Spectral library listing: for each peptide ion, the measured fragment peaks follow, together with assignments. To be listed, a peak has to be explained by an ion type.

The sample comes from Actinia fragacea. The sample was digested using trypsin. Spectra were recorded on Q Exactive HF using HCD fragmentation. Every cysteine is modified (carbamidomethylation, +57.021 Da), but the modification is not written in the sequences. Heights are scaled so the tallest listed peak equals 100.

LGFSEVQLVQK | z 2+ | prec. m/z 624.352
m/z 101.0709 relInt 4 assignment immonium Q
m/z 120.0805 relInt 100 assignment immonium F
m/z 129.1018 relInt 19 assignment y1-H2O
m/z 130.0858 relInt 6 assignment y1-NH3
m/z 143.1174 relInt 5 assignment a2
m/z 147.1122 relInt 11 assignment y1
m/z 171.1121 relInt 15 assignment b2
m/z 177.1015 relInt 6 assignment internal GF-CO
m/z 201.1225 relInt 3 assignment internal EV-CO
m/z 205.0960 relInt 4 assignment internal GF
m/z 207.1119 relInt 6 assignment internal FS-CO
m/z 217.0816 relInt 4 assignment internal SE
m/z 217.0961 relInt 3 assignment internal FS-H2O
m/z 228.1335 relInt 7 assignment internal VQ
m/z 229.1173 relInt 2 assignment internal EV
m/z 235.1067 relInt 7 assignment internal FS
m/z 257.1597 relInt 8 assignment y2-H2O
m/z 258.1439 relInt 13 assignment y2-NH3
m/z 274.1177 relInt 3 assignment internal GFS-H2O
m/z 275.1700 relInt 13 assignment y2
m/z 292.1278 relInt 4 assignment internal GFS
m/z 316.1480 relInt 4 assignment internal SEV
m/z 318.1798 relInt 4 assignment b3
m/z 341.2167 relInt 9 assignment internal VQL
m/z 346.1384 relInt 3 assignment internal FSE-H2O
m/z 357.1748 relInt 3 assignment internal EVQ
m/z 364.1484 relInt 3 assignment internal FSE
m/z 374.2379 relInt 13 assignment y3
m/z 444.2067 relInt 4 assignment internal SEVQ
m/z 470.2572 relInt 3 assignment internal EVQL
m/z 487.3216 relInt 14 assignment y4
m/z 598.3528 relInt 6 assignment y5-NH3
m/z 615.3799 relInt 14 assignment y5
m/z 714.4464 relInt 21 assignment y6
m/z 743.3660 relInt 2 assignment b7-H2O
m/z 761.3782 relInt 4 assignment b7
m/z 843.4973 relInt 15 assignment y7
m/z 912.5136 relInt 4 assignment y8-H2O
m/z 913.4972 relInt 3 assignment y8-NH3
m/z 930.5203 relInt 40 assignment y8
m/z 1077.5862 relInt 7 assignment y9
m/z 1134.6102 relInt 21 assignment y10
Estimated confidence: 99%

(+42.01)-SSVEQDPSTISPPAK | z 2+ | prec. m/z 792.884
m/z 102.0549 relInt 9 assignment a1
m/z 129.1018 relInt 12 assignment y1-H2O
m/z 147.1124 relInt 9 assignment y1
m/z 159.1118 relInt 8 assignment internal SV-CO
m/z 185.0914 relInt 8 assignment internal PS
m/z 187.1068 relInt 6 assignment internal SV
m/z 199.0704 relInt 10 assignment b2-H2O
m/z 201.1223 relInt 8 assignment y2-NH3
m/z 213.0859 relInt 7 assignment internal DP
m/z 217.0814 relInt 9 assignment b2
m/z 229.1171 relInt 20 assignment internal VE
m/z 288.1541 relInt 15 assignment a3
m/z 298.1382 relInt 42 assignment b3-H2O
m/z 315.2014 relInt 14 assignment y3
m/z 316.1487 relInt 42 assignment b3
m/z 412.2532 relInt 100 assignment y4
m/z 445.1910 relInt 17 assignment b4
m/z 486.2523 relInt 9 assignment internal PSTIS
m/z 499.2847 relInt 57 assignment y5
m/z 583.3054 relInt 54 assignment internal PSTISP
m/z 897.4995 relInt 78 assignment y9
m/z 1012.5247 relInt 28 assignment y10
m/z 1123.5607 relInt 10 assignment y11-NH3
m/z 1140.5878 relInt 16 assignment y11
m/z 1269.6267 relInt 18 assignment y12
Estimated confidence: 90%

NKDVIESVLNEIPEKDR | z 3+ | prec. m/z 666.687
m/z 102.0549 relInt 26 assignment immonium E
m/z 175.1179 relInt 17 assignment y1
m/z 226.1169 relInt 22 assignment b2-NH3
m/z 322.6693 relInt 22 assignment y5²⁺
m/z 341.1437 relInt 8 assignment b3-NH3
m/z 357.1733 relInt 7 assignment internal LNE
m/z 644.3326 relInt 100 assignment y5
m/z 757.4123 relInt 13 assignment y6
m/z 771.4083 relInt 10 assignment y13²⁺
m/z 786.3915 relInt 12 assignment b7
m/z 869.4274 relInt 17 assignment y7-NH3
m/z 878.4504 relInt 10 assignment y15²⁺
m/z 885.4564 relInt 14 assignment b8
m/z 1000.5018 relInt 30 assignment y8
m/z 1113.5762 relInt 15 assignment y9
m/z 1241.6300 relInt 8 assignment b11
Estimated confidence: 98%

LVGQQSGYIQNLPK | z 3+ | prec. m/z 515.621
m/z 101.0715 relInt 19 assignment immonium Q
m/z 129.1026 relInt 52 assignment y1-H2O
m/z 130.0865 relInt 11 assignment y1-NH3
m/z 136.0760 relInt 100 assignment immonium Y
m/z 147.1131 relInt 23 assignment y1
m/z 185.1652 relInt 44 assignment a2
m/z 213.1601 relInt 23 assignment b2
m/z 226.1549 relInt 10 assignment y2-H2O
m/z 244.1658 relInt 59 assignment y2
m/z 356.1938 relInt 22 assignment internal IQN
m/z 357.2499 relInt 10 assignment y3
m/z 471.2927 relInt 14 assignment y4
m/z 582.3238 relInt 21 assignment y5-NH3
m/z 599.3508 relInt 38 assignment y5
m/z 712.4343 relInt 30 assignment y6
m/z 932.5211 relInt 12 assignment y8
Estimated confidence: 99%